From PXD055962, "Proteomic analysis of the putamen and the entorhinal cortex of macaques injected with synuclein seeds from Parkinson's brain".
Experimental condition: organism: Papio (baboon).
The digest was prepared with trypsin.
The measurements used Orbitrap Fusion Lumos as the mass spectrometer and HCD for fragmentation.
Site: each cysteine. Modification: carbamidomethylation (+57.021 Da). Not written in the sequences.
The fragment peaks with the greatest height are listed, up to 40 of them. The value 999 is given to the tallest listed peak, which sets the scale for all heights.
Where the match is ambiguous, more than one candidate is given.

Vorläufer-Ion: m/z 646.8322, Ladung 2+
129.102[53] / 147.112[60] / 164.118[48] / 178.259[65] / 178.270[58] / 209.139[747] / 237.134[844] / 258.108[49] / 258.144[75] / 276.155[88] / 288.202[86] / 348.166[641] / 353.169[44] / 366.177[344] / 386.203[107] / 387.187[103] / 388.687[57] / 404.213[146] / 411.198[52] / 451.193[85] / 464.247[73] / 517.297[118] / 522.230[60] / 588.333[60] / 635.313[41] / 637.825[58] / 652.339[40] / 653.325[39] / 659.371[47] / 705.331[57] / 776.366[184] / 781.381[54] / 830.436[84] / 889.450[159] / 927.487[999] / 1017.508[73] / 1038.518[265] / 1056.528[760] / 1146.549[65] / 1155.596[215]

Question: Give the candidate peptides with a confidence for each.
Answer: HVEPGNAAIQEK, 99%

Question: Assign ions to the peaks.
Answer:
ion	m/z
y1	147.112
y2	276.155
y3	404.213
y4	517.297
y5	588.333
y6	659.371
y8	830.436
y9	927.487
y9++	464.247
y10	1056.528
y11	1155.596
b2	237.134
b3	366.177
b7	705.331
b7++	353.169
b8	776.366
b8++	388.687
b9	889.450
b10	1017.508
b11	1146.549
y1-H2O	129.102
y2-H2O	258.144
y3-H2O	386.203
y3-NH3	387.187
y10-H2O	1038.518
b3-H2O	348.166
a2	209.139
parent-H2O++	637.825
int QE	258.108
int PGNAA	411.198

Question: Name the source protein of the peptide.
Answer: Hydroxyacylglutathione hydrolase, mitochondrial (HAGH, A0A096NKY1, Papio anubis), residues 234 to 245.

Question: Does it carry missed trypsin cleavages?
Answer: Zero missed sites.

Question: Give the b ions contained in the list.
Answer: b2, b3, b7, b8, b9, b10 and b11.